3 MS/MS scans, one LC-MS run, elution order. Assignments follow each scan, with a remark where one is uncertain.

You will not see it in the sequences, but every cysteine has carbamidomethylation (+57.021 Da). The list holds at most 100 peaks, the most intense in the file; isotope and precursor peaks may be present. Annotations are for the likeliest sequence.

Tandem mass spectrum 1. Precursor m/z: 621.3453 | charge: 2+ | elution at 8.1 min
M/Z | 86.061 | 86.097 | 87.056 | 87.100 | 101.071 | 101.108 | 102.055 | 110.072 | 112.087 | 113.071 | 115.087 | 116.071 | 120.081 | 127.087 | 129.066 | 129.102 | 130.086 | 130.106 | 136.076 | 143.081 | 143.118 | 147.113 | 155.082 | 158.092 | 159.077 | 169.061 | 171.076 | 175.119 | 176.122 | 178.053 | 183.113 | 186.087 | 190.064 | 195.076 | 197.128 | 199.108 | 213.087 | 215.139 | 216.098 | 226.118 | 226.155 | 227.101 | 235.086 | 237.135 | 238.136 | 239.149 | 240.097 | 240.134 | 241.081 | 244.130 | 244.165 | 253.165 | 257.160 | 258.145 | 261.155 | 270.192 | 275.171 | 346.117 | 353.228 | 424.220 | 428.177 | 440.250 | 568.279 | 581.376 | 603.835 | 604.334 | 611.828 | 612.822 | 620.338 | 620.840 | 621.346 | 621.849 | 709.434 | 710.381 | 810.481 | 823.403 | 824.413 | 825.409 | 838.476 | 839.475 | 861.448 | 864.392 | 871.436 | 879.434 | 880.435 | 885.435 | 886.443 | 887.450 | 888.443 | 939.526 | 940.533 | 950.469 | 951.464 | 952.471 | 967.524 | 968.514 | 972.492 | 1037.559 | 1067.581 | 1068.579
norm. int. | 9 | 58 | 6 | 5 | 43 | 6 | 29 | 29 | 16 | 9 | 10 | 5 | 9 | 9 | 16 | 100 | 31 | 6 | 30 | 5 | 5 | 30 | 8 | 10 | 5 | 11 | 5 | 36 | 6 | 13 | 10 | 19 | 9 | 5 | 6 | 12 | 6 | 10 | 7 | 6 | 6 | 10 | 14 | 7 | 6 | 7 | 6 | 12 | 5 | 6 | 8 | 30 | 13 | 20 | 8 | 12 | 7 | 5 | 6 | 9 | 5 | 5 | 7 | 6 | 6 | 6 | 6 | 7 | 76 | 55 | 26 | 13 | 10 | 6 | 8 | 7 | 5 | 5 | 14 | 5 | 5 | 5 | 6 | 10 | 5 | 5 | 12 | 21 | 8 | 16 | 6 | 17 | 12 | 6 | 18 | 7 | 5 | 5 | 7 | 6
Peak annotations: y1 +K = 147.113, y2 +Q = 275.171, y8 = 972.492, b2 +LR = 270.192, b5 +PTL = 581.376, b6 +Q = 709.434, b7 +E = 838.476, b8 +E = 967.524, y1-H2O = 129.102, y1-NH3 = 130.086, y2-H2O = 257.160, y2-NH3 = 258.145, b2-NH3 = 253.165, a7 = 810.481, a8 = 939.526, parent++ = 621.346, internal-PTLQ = 440.250, imm(L/I) = 86.097, imm(Q) = 101.071, imm(K) = 101.108, imm(E) = 102.055, imm(R-NH3) = 112.087, imm(L/I) 13C = 87.100, y1-H2O 13C = 130.106, parent++ 13C = 621.849, b7 13C = 839.475, a8 13C = 940.533
Peptide: LRPTLQEEQK
ID confidence: 99%
Also possible: n/a
Molecular formula: C53H92N16O18
Calculated monoisotopic mass: 1240.6776 Da
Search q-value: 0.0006
Organism: Mus musculus

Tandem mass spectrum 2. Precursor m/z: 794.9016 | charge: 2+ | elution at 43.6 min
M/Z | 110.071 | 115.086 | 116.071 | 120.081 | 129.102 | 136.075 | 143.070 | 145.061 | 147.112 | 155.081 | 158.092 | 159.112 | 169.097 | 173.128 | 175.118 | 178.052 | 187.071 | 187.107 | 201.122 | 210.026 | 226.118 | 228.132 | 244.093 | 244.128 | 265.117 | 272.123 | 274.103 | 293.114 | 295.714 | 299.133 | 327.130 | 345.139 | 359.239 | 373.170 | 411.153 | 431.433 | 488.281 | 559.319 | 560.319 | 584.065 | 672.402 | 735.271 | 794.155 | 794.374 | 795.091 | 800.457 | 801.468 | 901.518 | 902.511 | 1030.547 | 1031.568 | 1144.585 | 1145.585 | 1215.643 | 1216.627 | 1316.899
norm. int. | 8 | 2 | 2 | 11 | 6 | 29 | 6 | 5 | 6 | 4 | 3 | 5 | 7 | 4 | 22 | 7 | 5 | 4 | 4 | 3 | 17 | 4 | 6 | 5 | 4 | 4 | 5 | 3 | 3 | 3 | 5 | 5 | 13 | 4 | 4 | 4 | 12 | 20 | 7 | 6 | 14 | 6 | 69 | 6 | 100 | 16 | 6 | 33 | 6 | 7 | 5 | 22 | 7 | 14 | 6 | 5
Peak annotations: no ion series assigned
Peptide: not identified

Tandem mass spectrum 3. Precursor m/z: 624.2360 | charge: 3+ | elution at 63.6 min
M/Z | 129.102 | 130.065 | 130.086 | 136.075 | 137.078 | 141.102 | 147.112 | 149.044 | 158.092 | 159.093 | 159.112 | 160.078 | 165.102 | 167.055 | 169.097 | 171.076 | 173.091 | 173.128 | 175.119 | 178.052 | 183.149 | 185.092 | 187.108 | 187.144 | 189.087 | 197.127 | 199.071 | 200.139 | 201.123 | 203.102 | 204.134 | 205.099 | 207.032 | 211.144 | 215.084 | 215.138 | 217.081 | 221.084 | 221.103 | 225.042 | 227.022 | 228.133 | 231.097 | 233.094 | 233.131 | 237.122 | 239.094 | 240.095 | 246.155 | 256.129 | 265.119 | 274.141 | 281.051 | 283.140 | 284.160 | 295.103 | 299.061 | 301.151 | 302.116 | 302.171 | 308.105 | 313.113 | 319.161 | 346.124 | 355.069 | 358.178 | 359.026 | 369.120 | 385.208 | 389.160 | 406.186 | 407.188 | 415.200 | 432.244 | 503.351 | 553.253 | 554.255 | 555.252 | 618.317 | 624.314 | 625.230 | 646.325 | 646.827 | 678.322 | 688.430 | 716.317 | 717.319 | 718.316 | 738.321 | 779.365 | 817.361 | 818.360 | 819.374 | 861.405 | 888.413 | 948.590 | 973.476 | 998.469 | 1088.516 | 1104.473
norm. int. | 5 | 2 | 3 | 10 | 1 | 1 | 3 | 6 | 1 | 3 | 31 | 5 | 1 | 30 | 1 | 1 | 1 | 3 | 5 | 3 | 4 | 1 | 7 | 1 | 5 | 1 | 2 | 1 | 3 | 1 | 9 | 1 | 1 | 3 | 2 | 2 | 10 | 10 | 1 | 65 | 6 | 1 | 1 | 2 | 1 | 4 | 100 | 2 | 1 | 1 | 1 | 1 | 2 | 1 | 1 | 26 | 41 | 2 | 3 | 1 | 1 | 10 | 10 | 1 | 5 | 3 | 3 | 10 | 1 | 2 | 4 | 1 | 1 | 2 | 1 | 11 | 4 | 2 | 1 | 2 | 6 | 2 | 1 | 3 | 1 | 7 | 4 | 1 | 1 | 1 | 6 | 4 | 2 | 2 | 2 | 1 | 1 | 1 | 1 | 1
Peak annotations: no ion series assigned
Peptide: no confident match

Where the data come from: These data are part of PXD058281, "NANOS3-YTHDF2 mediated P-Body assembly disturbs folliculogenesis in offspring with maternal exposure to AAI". Species of origin: Mus musculus. Sample details: extract: DDX6 immunoprecipitation. The digesting enzyme was trypsin. MS2 spectra: HCD, acquired on Q Exactive HF.